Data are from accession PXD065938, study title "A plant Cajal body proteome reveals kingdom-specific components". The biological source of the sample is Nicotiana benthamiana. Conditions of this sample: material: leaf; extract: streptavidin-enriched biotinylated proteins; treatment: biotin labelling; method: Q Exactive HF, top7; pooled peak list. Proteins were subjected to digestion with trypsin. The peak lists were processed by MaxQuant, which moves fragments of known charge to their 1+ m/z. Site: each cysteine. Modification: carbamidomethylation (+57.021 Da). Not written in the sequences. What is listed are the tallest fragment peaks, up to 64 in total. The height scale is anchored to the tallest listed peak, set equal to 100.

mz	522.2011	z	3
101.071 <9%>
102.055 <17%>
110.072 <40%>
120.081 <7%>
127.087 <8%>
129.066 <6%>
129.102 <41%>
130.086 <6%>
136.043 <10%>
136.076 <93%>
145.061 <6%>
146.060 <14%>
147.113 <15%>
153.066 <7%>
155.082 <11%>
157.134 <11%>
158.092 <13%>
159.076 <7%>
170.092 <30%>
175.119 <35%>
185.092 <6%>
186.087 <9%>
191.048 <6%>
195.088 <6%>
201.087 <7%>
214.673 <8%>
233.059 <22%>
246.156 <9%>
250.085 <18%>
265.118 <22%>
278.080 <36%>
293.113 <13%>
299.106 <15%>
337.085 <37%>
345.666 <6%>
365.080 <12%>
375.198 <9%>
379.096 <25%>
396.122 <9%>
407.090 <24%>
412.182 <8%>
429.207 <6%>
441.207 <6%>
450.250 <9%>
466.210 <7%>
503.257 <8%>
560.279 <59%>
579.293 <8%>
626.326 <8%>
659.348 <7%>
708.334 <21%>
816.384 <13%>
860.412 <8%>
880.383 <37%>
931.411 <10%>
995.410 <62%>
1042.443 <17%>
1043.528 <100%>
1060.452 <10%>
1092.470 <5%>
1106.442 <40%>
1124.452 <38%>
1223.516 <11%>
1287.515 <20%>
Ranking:
  NM(+31.99)YEDGDEEM(+15.99)KR [85%]
  none of these [15%]
Elemental formula: C60H93N17O28S2
Calculated mass: 1563.5817 Da
Explained intensity: 42%
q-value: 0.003
Measured neutral mass: 1563.581 Da
Order not fixed by the main ion series: N1-M2, M10-K11
Assigned peaks: 136.076 imm. Y, 995.410 y8, 1106.442 y9-H2O, 1124.452 y9, 880.383 y7, 278.080 b2, 175.119 y1, 708.334 y5, 1287.515 y10, 250.085 a2, 102.055 imm. E, 816.384 y7-CH4SO, 158.092 y1-NH3, 1223.516 y10-CH4SO, 931.411 y8-CH4SO, 1060.452 y9-CH4SO, 450.250 y3, 579.293 y4, 412.182 y6^2, 345.666 y5-H2O^2